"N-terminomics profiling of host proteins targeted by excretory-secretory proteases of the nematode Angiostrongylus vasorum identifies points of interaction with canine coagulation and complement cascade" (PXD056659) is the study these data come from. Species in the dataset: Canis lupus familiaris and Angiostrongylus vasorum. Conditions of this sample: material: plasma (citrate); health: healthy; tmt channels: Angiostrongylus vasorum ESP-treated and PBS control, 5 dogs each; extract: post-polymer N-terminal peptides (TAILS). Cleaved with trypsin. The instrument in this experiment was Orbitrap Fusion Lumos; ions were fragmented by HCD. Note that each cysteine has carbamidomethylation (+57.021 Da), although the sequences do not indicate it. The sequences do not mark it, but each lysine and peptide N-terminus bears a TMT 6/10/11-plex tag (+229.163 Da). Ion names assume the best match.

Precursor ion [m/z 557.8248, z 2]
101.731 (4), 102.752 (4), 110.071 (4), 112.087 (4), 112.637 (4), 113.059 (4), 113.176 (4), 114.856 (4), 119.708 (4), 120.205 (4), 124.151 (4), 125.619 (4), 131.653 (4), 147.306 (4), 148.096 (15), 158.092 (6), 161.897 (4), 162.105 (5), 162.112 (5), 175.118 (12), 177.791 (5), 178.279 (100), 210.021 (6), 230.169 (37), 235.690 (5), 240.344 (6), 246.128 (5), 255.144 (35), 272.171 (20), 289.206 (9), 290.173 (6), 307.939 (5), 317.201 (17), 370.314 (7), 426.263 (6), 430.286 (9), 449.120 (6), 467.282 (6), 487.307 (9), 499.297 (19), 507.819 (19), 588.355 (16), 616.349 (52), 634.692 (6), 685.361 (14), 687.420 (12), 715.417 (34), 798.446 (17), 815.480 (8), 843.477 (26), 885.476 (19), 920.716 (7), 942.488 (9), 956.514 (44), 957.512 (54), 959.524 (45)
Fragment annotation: {"175.118": "y1+", "272.171": "y2+", "499.297": "y4+", "685.361": "y6+", "798.446": "y7+", "317.201": "b1+", "430.286": "b2+", "487.307": "b3+", "616.349": "b4+", "715.417": "b5+", "843.477": "b6+", "158.092": "y1-NH3+", "255.144": "y2-NH3+", "289.206": "a1+", "588.355": "a4+", "687.420": "a5+", "815.480": "a6+", "112.087": "imm. R-NH3", "230.169": "intact tag"}
Peptide candidates:
1. SIGEVQPR | confident, 99%
Protein match: Prothrombin (F2, A0A8C0SEK6) | Protein positions: 528-535 | Neutral mass: 1113.635 Da